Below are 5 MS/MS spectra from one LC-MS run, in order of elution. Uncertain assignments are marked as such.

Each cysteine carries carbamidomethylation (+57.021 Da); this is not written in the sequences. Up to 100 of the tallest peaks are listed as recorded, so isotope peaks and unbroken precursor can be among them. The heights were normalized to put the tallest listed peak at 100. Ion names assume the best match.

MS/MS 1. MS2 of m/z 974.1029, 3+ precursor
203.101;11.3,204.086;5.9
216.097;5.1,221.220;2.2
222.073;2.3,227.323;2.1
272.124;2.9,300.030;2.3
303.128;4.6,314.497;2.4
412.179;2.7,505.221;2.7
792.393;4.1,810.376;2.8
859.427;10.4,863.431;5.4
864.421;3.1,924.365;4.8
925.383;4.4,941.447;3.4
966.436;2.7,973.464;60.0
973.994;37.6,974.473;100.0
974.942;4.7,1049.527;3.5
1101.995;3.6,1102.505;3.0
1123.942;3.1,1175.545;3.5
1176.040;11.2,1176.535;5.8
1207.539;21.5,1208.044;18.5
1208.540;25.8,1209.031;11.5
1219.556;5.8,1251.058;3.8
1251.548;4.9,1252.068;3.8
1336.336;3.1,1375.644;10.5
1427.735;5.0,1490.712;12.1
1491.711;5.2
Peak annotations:
- y8, 792.393
- y9 +A, 863.431
- y11 +SV, 1049.527
- y15, 1490.712
- y19 2+, 966.436
- y24 2+, 1207.539
- y25 2+ +S, 1251.058
- b2 +TT, 203.101
- b5 +SQS, 505.221
- y14-H2O, 1375.644
- y24-CH4SO 2+, 1175.545
- b3-H2O, 272.124
- internal-SQ, 216.097
- internal-SQS, 303.128
- y24-CH4SO 2+ isotope, 1176.040
- y24-CH4SO 2+ 2nd isotope, 1176.535
- y24 2+ isotope, 1208.044
- y24 2+ 2nd isotope, 1208.540
- y15 isotope, 1491.711
Possible identities: {"TTSQSPDAQASCGHPQTDSVAGPAM(ox)ATTK isolated at M+2": "90%"}

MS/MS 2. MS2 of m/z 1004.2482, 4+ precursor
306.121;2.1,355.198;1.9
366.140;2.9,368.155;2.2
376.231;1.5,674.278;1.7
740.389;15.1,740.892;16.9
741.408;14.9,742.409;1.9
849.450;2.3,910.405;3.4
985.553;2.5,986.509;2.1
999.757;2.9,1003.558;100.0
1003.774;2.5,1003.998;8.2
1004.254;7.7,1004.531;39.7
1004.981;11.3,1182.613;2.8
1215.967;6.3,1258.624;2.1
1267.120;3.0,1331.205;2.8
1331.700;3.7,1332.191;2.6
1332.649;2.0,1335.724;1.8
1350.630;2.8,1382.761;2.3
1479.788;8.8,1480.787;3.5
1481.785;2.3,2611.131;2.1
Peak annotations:
- y7, 741.408
- y14, 1479.788
- y14 2+, 740.389
- y25 2+, 1331.205
- b3 +HTE, 368.155
- b8, 910.405
- b12, 1350.630
- internal-PEK, 355.198
- y14 2+ isotope, 740.892
- y7 isotope, 742.409
- y25 2+ isotope, 1331.700
- y25 2+ 2nd isotope, 1332.191
- y14 isotope, 1480.787
- y14 2nd isotope, 1481.785
Possible identities: {"HTEPNETTPLTEPEKGPVETKSEPPESEAKPAPTEVK isolated at M+3": "60%"}

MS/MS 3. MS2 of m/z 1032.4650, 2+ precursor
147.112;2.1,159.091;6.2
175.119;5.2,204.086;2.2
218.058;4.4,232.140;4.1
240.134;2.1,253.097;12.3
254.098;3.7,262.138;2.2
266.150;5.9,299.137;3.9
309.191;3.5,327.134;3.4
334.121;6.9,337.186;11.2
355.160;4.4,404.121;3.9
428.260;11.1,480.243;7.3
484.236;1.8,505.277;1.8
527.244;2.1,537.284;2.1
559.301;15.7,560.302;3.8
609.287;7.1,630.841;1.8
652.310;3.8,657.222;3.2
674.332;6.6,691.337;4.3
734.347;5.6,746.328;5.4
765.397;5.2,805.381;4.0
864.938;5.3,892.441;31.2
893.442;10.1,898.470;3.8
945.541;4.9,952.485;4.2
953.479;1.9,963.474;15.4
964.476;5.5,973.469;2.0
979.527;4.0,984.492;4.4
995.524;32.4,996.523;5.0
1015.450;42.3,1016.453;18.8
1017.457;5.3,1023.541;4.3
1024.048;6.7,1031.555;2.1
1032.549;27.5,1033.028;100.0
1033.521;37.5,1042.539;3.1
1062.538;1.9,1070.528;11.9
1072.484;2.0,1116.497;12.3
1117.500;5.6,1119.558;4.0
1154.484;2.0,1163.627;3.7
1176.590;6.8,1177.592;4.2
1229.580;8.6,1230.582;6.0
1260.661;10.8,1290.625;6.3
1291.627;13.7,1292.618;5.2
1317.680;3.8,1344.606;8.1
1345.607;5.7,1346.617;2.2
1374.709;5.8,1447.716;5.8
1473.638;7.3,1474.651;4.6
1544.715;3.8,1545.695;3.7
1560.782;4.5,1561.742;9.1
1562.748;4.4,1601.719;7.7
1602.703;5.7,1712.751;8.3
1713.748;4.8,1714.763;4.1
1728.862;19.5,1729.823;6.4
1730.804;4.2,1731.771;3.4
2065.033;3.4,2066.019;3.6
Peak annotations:
- y1 +K, 147.112
- y2 +D, 262.138
- y4 +AF, 480.243
- y5 +E, 609.287
- y8 +PSV, 892.441
- y9 +A, 963.474
- y10 +V, 1062.538
- y11 +G, 1119.558
- y12 +G, 1176.590
- y13 +N(deam), 1291.627
- y15 +GV, 1447.716
- y16 +N, 1561.742
- b2 +GC, 218.058
- b4 +GE, 404.121
- y6-NH3, 691.337
- y16-NH3, 1544.715
- b7-NH3, 657.222
- b13-H2O, 1154.484
- internal-PSVEA, 484.236
- y8 isotope, 893.442
- y9 isotope, 964.476
- y12 isotope, 1177.592
- y16 isotope, 1562.748
Possible identities: {"GCGEVNGVN(deam)GGVAPSVEAFDK": "85%"}

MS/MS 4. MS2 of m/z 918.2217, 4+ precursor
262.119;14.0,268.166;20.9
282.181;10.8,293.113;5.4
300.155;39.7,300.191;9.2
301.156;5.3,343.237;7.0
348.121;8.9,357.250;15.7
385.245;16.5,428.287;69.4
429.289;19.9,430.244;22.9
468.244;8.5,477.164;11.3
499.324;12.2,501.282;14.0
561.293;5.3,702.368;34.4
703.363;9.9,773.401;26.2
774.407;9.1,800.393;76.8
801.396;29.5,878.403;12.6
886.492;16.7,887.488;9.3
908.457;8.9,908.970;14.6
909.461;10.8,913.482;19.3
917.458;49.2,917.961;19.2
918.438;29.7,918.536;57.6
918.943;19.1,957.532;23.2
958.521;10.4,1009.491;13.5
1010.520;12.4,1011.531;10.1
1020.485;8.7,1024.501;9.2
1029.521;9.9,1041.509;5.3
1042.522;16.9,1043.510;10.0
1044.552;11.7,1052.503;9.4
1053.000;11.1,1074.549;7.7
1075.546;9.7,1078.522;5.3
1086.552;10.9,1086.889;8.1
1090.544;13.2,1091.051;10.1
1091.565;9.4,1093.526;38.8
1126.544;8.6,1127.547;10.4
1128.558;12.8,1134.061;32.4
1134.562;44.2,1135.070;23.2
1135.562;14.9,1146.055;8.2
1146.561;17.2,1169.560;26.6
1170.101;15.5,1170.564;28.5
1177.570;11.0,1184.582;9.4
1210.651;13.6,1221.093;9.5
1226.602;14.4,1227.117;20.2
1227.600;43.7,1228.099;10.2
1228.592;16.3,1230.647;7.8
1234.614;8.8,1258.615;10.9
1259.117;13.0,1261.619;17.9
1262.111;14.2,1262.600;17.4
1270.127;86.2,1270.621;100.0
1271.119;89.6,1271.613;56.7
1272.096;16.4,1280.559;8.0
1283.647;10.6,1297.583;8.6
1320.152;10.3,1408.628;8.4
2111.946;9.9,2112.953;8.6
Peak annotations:
- y6, 702.368
- y7 +A, 773.401
- y8 +I, 886.492
- y9 +A, 957.532
- y12 +GPV, 1210.651
- b3 +VEA, 300.155
- b11, 1184.582
- b21 2+, 1146.055
- b24 2+ +PAG, 1258.615
- y23-NH3 2+, 1170.101
- y24-NH3 2+, 1234.614
- b23-H2O 2+, 1221.093
- p-H2O 4+, 913.482
- b3 isotope, 301.156
- y7 isotope, 774.407
- y8 isotope, 887.488
- b21 2+ isotope, 1146.561
- b24 2+ isotope, 1259.117
Possible identities: {"VEAIPNSKSEEETSPLVTHQNPAGPVAIAPELESK isolated at M+1": "90%"}

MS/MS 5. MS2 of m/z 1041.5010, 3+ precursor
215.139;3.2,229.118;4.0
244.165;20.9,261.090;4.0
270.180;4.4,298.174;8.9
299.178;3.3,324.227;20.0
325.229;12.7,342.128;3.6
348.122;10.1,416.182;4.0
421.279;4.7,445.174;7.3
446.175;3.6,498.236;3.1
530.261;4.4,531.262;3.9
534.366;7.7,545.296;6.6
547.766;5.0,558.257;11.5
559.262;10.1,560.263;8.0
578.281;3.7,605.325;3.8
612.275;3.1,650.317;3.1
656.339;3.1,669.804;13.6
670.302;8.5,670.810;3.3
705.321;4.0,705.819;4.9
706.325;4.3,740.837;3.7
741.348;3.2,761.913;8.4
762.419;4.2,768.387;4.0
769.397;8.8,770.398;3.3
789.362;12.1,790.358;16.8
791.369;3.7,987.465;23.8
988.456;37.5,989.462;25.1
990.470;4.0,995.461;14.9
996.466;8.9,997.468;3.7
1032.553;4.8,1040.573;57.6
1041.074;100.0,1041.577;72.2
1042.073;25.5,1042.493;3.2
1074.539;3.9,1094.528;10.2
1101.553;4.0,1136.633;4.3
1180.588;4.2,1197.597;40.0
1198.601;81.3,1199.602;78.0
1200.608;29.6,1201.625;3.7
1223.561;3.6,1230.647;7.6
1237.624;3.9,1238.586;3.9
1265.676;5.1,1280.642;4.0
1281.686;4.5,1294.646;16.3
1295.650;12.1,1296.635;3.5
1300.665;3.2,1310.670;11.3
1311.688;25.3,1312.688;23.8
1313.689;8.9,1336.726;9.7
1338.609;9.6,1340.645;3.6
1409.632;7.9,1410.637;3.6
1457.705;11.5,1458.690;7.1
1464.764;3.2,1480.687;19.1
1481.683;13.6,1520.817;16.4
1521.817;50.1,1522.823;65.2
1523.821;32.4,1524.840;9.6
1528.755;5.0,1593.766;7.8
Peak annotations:
- y2 +PK, 244.165
- y5 +M(ox)TL, 605.325
- y10, 1237.624
- y11 +G, 1294.646
- y12 +Y, 1457.705
- y13 +A, 1528.755
- b9, 995.461
- b9 2+, 498.236
- b10 +V, 1094.528
- b10 2+, 547.766
- b11 +E, 1223.561
- b12 +D, 1338.609
- b12 2+, 669.804
- b13 +A, 1409.632
- b13 2+, 705.321
- b14 +A, 1480.687
- b14 2+, 740.837
- b15 +I, 1593.766
- y11-CH4SO, 1230.647
- b12 2+ isotope, 670.302
- b13 2+ isotope, 705.819
- b13 2+ 2nd isotope, 706.325
- b9 isotope, 996.466
- b9 2nd isotope, 997.468
- y11 isotope, 1295.650
- b13 isotope, 1410.637
- b14 isotope, 1481.683
Possible identities: {"ADVIHACDIVEDAAIAYGYNNIQM(ox)TLPK isolated at M+1": "90%"}

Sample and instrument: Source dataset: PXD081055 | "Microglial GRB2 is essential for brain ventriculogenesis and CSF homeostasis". This one is from Mus musculus. The study asks how loss of the adaptor protein GRB2 in microglia affects brain development and cerebrospinal fluid homeostasis. Whole brains from control (Grb2 fl/fl) mice and hydrocephalic mice with microglia-specific Grb2 deletion (Cx3cr1-Cre Grb2 fl/fl) were compared by label-free proteomics. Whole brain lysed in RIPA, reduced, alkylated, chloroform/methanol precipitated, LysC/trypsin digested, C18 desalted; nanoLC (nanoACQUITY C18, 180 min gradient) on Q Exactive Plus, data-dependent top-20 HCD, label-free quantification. Protein digestion was performed with trypsin. Instrument used: Q Exactive Plus. Fragmentation used: HCD.